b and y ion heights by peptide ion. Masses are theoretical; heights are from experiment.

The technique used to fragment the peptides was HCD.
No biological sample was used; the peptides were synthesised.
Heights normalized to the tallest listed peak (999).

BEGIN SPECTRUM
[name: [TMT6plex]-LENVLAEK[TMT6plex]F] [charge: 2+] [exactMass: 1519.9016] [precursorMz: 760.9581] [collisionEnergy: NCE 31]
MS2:
343.254,460 b1;
472.297,500 b2;
523.344,500 y2;
586.340,420 b3;
652.387,360 y3;
678.419,999 b8++;
685.408,699 b4;
723.424,629 y4;
798.492,639 b5;
836.508,759 y5;
869.529,360 b6;
935.576,190 y6;
998.572,420 b7;
1049.619,400 y7;
1178.662,480 y8
END SPECTRUM

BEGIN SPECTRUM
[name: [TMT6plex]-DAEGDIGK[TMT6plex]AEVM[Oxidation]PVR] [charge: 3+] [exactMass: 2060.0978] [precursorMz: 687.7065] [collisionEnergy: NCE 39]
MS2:
175.119,999 y1;
274.187,10 y2;
345.197,549 b1;
371.240,300 y3;
416.234,160 b2;
518.276,30 y4;
545.277,240 b3;
602.298,90 b4;
616.355,40 y9++;
617.344,30 y5;
622.848,330 b8++;
658.367,300 b9++;
672.897,90 y10++;
717.325,899 b5;
722.888,779 b10++;
758.921,370 y12++;
772.422,370 b11++;
817.424,10 y7;
823.443,10 y13++;
830.409,90 b6;
845.940,60 b12++;
858.961,20 y14++;
887.431,40 b7;
944.000,40 b14++
END SPECTRUM

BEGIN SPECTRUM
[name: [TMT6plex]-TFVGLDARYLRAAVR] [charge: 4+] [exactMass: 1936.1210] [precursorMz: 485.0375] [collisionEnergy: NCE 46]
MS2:
175.119,619 y1;
274.187,80 y2;
286.685,20 y5++;
331.218,679 b1;
335.542,20 y8+++;
343.227,70 y6++;
345.224,160 y3;
359.221,999 y9+++;
397.563,10 y10+++;
416.262,300 y4;
424.759,280 y7++;
435.258,20 y11+++;
454.265,20 y12+++;
478.286,639 b2;
487.288,40 y13+++;
507.963,20 b11+++;
536.311,20 y14+++;
538.328,80 y9++;
545.316,20 b8++;
577.355,130 b3;
588.344,20 b14+++;
634.376,200 b4;
652.383,20 y11++;
680.894,20 y12++;
730.428,10 y13++;
747.460,20 b5;
832.478,40 b13++;
862.487,70 b6
END SPECTRUM

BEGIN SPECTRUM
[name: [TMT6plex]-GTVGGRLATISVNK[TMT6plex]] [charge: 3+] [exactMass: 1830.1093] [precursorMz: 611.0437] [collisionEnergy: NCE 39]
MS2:
287.192,130 b1;
376.276,509 y1;
379.230,569 b6++;
388.239,230 b2;
435.772,50 b7++;
471.290,90 b8++;
487.308,340 b3;
490.319,749 y2;
521.814,200 b9++;
544.329,160 b4;
578.356,120 b10++;
589.387,370 y3;
601.351,190 b5;
621.872,310 b11++;
671.406,110 b12++;
672.912,110 y11++;
676.419,999 y4;
722.446,150 y12++;
728.428,240 b13++;
772.970,100 y13++;
789.503,270 y5;
890.551,170 y6;
961.588,140 y7;
1074.672,100 y8;
1155.705,40 b10
END SPECTRUM

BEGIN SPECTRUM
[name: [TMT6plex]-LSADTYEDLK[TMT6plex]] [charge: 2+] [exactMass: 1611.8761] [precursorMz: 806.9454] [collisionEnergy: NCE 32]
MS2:
343.254,549 b1;
376.276,559 y1;
430.286,210 b2;
489.360,999 y2;
501.323,120 b3;
604.387,210 y3;
616.350,689 b4;
717.398,150 b5;
733.429,130 y4;
880.461,100 b6;
896.493,150 y5;
997.540,470 y6;
1009.504,180 b7;
1112.567,150 y7;
1124.531,869 b8;
1183.604,110 y8;
1237.615,130 b9;
1270.636,370 y9
END SPECTRUM

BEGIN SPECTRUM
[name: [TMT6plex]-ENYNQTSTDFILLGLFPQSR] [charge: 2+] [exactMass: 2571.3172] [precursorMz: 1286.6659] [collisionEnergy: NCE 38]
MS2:
175.119,310 y1;
262.151,120 y2;
359.213,869 b1;
390.210,50 y3;
473.256,909 b2;
487.262,999 y4;
634.331,420 y5;
636.319,519 b3;
747.415,170 y6;
750.362,619 b4;
804.436,679 y7;
878.421,589 b5;
917.520,410 y8;
979.468,270 b6;
1030.604,390 y9;
1066.500,120 b7;
1143.688,130 y10;
1167.548,100 b8;
1282.575,490 b9;
1290.757,739 y11;
1405.784,100 y12;
1429.643,160 b10;
1506.832,70 y13;
1542.727,120 b11;
1593.864,160 y14;
1655.811,70 b12;
1694.911,100 y15;
1822.970,40 y16
END SPECTRUM

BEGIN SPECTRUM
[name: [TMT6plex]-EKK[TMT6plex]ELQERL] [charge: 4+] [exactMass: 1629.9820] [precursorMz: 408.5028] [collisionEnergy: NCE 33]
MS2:
132.102,340 y1;
244.158,50 b2++;
288.203,130 y2;
417.246,400 y3;
422.786,639 b3++;
448.603,190 b7+++;
487.308,899 b2;
543.850,90 b5++;
545.304,999 y4;
572.848,210 y7++;
658.388,210 y5;
787.431,80 y6
END SPECTRUM

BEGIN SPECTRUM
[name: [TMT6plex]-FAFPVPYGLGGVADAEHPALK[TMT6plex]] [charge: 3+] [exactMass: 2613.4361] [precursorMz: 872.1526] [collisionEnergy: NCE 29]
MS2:
329.228,50 y4++;
376.276,120 y1;
377.239,70 b1;
397.758,130 y5++;
448.276,150 b2;
462.279,10 y6++;
489.360,80 y2;
497.798,70 y7++;
555.311,70 y8++;
560.397,90 y3;
590.830,60 y9++;
595.344,360 b3;
640.364,30 y10++;
657.450,999 y4;
668.875,50 y11++;
692.397,40 b4;
697.385,60 y12++;
753.927,30 y13++;
782.438,50 y14++;
791.465,659 b5;
794.509,130 y5;
863.970,20 y15++;
912.496,270 y16++;
923.551,70 y6;
962.031,10 y17++;
979.504,150 b17++;
994.588,70 y7;
1010.557,100 y18++;
1051.581,80 b7;
1063.549,20 b19++;
1084.091,30 y19++;
1108.603,90 b8;
1109.615,140 y8;
1119.610,20 y20++;
1120.091,40 b20++;
1180.652,120 y9;
1221.687,70 b9;
1278.708,40 b10;
1279.721,40 y10;
1335.730,60 b11;
1336.742,60 y11;
1393.764,60 y12;
1434.798,40 b12;
1505.835,20 b13;
1506.848,30 y13;
1563.869,30 y14;
1620.862,40 b14;
1691.899,20 b15;
1820.942,100 b16;
1823.985,30 y16
END SPECTRUM